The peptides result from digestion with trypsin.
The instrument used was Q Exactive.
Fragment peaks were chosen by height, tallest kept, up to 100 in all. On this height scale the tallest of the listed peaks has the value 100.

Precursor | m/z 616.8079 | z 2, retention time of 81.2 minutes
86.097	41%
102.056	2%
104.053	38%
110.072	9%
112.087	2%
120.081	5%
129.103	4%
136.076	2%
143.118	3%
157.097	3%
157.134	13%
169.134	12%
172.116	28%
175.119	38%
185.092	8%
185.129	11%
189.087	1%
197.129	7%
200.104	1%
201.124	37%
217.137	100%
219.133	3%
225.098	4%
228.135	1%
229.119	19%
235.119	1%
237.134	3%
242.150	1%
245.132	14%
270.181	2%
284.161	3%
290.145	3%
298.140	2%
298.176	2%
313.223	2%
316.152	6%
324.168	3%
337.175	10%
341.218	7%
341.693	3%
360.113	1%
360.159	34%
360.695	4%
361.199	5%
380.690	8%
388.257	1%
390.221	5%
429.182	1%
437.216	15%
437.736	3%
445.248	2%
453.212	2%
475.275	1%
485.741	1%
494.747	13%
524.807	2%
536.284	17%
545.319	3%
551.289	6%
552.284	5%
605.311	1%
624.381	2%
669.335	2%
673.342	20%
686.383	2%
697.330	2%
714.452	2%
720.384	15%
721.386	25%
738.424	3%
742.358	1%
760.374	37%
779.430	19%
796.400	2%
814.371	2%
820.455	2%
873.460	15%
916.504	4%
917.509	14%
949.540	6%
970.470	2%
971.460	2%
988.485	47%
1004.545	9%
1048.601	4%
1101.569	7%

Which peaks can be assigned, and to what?
| m/z | ion |
|---|---|
| 175.119 | y1 |
| 290.145 | y2 |
| 437.216 | y3 |
| 536.284 | y4 |
| 673.342 | y5 |
| 337.175 | y5^2 |
| 760.374 | y6 |
| 380.690 | y6^2 |
| 873.460 | y7 |
| 988.485 | y8 |
| 494.747 | y8^2 |
| 1101.569 | y9 |
| 551.289 | y9^2 |
| 245.132 | b2 |
| 360.159 | b3 |
| 697.330 | b6 |
| 796.400 | b7 |
| 742.358 | y6-H2O |
| 970.470 | y8-H2O |
| 971.460 | y8-NH3 |
| 485.741 | y8-H2O^2 |
| 217.137 | a2 |
| 669.335 | a6 |
| 201.124 | internal LS |
| 225.098 | internal SH |
| 229.119 | internal ID |
| 237.134 | internal HV |
| 298.140 | internal DLS-H2O |
| 316.152 | internal DLS |
| 324.168 | internal SHV |
| 453.212 | internal DLSH |
| 86.097 | Imm-L/I |
| 104.053 | Imm-M |
| 110.072 | Imm-H |
| 112.087 | Imm-R-NH3 |
| 120.081 | Imm-F |

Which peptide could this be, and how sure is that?
#1 MIDLSHVFDR 99%
Probable second peptide in the scan: AIVGLPHWLAR (2+), giving b2 185.129, b4 341.218, y4 545.319, y6 779.430, y8 949.540, y9 1048.601